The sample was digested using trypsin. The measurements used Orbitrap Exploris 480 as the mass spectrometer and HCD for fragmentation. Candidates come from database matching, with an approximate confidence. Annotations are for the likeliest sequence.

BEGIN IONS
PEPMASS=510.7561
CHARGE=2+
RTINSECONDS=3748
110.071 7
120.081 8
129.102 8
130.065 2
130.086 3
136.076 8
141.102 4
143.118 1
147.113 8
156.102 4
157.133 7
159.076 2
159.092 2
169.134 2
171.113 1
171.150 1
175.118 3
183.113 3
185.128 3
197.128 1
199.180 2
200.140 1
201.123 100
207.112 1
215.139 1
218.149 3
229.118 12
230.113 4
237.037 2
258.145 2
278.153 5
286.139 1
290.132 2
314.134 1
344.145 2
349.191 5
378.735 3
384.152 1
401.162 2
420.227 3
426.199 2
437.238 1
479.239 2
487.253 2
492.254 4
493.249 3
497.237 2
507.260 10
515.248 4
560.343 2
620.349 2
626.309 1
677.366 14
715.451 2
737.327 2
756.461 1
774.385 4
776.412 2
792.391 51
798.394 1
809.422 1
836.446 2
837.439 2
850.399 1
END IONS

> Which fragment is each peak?
201.123 [a2], 792.391 [y8], 677.366 [y7], 229.118 [b2], 507.260 [y5], 147.113 [y1], 129.102 [y1-H2O], 349.191 [y3], 278.153 [y2], 230.113 [internal SAA], 774.385 [y8-H2O], 420.227 [y4], 130.086 [y1-NH3], 620.349 [y6], 401.162 [b4], 258.145 [internal GLS], 344.145 [b3], 159.076 [internal SA], 286.139 [internal IDG], 171.113 [internal GL], 143.118 [internal GL-CO]

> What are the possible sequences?
DIDGLSAAMK
Estimated confidence: 0.99

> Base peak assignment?
The peak at m/z 201.123 belongs to a2, i.e. the first 2 residues (DI), charge 1+, minus CO.